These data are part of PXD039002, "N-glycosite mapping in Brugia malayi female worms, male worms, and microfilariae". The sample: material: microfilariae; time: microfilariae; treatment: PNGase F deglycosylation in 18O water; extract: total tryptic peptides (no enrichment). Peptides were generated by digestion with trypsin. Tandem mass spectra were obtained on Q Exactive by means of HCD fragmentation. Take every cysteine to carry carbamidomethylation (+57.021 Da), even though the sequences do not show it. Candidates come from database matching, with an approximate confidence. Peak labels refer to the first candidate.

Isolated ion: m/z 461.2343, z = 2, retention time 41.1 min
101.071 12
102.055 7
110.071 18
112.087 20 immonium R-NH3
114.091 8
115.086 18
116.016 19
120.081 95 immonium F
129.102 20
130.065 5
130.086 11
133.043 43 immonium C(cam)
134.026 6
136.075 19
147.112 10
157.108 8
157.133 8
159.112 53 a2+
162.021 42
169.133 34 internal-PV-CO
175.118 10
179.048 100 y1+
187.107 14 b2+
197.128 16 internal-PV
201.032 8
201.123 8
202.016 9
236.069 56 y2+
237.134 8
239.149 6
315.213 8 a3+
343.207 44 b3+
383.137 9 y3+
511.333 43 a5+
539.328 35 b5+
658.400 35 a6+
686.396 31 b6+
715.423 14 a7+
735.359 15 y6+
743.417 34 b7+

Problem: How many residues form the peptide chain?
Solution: It has 8 residues.

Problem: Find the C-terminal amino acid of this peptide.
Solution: C, cysteine.

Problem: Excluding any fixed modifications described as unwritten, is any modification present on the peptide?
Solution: No, none.

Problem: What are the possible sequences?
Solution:
1. SVRPVFGC 98%

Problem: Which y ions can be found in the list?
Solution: y1, y2, y3 and y6.

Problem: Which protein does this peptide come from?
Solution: Bm10339 (Bm10339, A0A0J9XX87), residues 491 to 498 (not unique: other genes encoding it, 1).

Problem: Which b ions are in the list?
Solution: b2, b3, b5, b6 and b7.

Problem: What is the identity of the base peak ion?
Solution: m/z 179.048 is labelled y1+, which refers to the last residue (C), charge 1+.